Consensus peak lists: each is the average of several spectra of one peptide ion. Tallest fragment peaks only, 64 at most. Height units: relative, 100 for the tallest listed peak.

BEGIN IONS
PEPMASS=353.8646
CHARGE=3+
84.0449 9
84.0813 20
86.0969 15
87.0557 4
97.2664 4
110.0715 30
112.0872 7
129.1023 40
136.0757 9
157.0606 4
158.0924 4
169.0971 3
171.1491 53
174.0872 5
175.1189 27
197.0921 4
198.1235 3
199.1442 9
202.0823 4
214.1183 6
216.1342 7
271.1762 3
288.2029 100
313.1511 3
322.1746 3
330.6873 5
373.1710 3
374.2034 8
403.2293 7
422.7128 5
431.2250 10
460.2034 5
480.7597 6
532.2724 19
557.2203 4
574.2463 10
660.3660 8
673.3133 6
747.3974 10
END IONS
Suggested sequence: VVNSKEDIR (99%)
Theoretical neutral mass: 1058.5720 Da | Cleavages seen: 8 of 8 | Protein match: Succinate--CoA ligase [ADP-forming] subunit beta (sucC, P0A836) | Position in protein: 62-70 | Residues the ladder does not order: none
Marked peaks:
- imm(E-H2O), 84.0449
- imm(K-NH3), 84.0813
- imm(L/I), 86.0969
- imm(N), 87.0557
- imm(R-NH3), 112.0872
- y1-NH3, 158.0924
- a2, 171.1491
- int(NS-CO), 174.0872
- y1, 175.1189
- int(SK-H2O), 198.1235
- b2, 199.1442
- int(NS), 202.0823
- int(VN), 214.1183
- int(SK), 216.1342
- y2-NH3, 271.1762
- y2, 288.2029
- y5-NH3(2+), 322.1746
- y5(2+), 330.6873
- int(KED), 373.1710
- y6(2+), 374.2034
- y3, 403.2293
- y7-NH3(2+), 422.7128
- y7(2+), 431.2250
- int(SKED), 460.2034
- y8(2+), 480.7597
- y4, 532.2724
- y5, 660.3660
- y6, 747.3974

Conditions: Organism of origin: Escherichia coli. The technique used to fragment the peptides was HCD.